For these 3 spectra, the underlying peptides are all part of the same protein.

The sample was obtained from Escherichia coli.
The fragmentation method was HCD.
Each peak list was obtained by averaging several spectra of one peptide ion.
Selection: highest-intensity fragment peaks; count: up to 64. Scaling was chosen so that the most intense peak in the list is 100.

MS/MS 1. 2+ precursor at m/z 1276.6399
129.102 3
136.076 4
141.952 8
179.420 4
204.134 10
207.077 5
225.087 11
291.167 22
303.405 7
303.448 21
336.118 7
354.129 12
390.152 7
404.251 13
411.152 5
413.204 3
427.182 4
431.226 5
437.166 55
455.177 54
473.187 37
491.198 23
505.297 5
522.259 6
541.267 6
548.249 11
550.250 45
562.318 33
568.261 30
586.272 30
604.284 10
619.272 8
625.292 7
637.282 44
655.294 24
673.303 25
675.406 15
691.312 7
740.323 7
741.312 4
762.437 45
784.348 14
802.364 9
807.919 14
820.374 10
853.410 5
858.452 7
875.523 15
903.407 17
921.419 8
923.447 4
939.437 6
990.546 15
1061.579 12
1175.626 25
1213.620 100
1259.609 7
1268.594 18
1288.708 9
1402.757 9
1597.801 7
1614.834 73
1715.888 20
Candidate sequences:
#1 ASTETLSFTPDNINADISLGTLSGK	secure
Fragment annotation: y1-H2O at 129.102, y2 at 204.134, y3 at 291.167, y4 at 404.251, y5 at 505.297, y6 at 562.318, internal PDNINA at 625.292, y7 at 675.406, y8 at 762.437, y16^2 at 807.919, y17^2 at 858.452, y9 at 875.523, y10 at 990.546, y11 at 1061.579, y12 at 1175.626, y13 at 1288.708, y14 at 1402.757, y16-NH3 at 1597.801, y16 at 1614.834, y17 at 1715.888

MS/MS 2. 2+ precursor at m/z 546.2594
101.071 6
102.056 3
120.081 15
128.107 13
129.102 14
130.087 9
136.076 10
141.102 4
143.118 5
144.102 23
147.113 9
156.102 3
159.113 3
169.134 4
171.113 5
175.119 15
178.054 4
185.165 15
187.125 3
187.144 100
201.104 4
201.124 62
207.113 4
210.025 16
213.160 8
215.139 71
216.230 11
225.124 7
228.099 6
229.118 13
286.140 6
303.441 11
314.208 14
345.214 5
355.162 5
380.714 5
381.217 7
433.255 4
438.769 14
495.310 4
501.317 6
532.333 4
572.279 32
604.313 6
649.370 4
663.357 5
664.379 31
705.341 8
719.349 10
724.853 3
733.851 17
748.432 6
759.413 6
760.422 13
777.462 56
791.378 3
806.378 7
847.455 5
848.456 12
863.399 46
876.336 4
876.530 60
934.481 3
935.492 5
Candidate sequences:
#1 DIGSFPNGER	secure
Fragment annotation: E immonium at 102.056, F immonium at 120.081, y1 at 175.119, a2 at 201.124, b2 at 229.118, b3 at 286.140, b4-H2O at 355.162, y5 at 572.279, y6 at 719.349, y7 at 806.378, y8 at 863.399

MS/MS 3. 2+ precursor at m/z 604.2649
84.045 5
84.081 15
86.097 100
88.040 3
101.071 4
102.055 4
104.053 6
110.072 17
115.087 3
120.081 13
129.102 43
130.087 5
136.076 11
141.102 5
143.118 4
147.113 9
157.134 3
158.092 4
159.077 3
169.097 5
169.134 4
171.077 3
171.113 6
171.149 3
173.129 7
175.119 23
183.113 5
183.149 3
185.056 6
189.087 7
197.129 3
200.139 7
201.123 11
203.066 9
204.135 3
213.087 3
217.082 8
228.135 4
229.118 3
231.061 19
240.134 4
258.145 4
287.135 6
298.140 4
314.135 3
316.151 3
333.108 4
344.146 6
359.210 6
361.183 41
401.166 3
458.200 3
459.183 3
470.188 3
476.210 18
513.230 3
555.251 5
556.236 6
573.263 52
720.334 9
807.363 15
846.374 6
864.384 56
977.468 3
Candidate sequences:
#1 DDIGSFPN(deam)GER	secure
Fragment annotation: E-H2O immonium at 84.045, L/I immonium at 86.097, a1 at 88.040, E immonium at 102.055, F immonium at 120.081, internal IG-CO at 143.118, y1-NH3 at 158.092, internal IG at 171.113, y1 at 175.119, internal DI-CO at 201.123, a2 at 203.066, internal PN(deam) at 213.087, internal DI at 229.118, b2 at 231.061, internal IGS-H2O at 240.134, internal IGS at 258.145, y5^2 at 287.135, a3 at 316.151, b3 at 344.146, y3 at 361.183, b4 at 401.166, y4-H2O at 458.200, y4-NH3 at 459.183, b5-H2O at 470.188, y4 at 476.210, y5-H2O at 555.251, y5-NH3 at 556.236, y5 at 573.263, y6 at 720.334, y7 at 807.363, y8-H2O at 846.374, y8 at 864.384, y9 at 977.468

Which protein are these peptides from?
Protease 7 (ompT, P09169).

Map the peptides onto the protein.
ASTETLSFTPDNINADISLGTLSGK (20-44), DDIGSFPNGER (178-188), DIGSFPNGER (179-188).

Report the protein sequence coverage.
11% coverage, from 36 of 317 residues.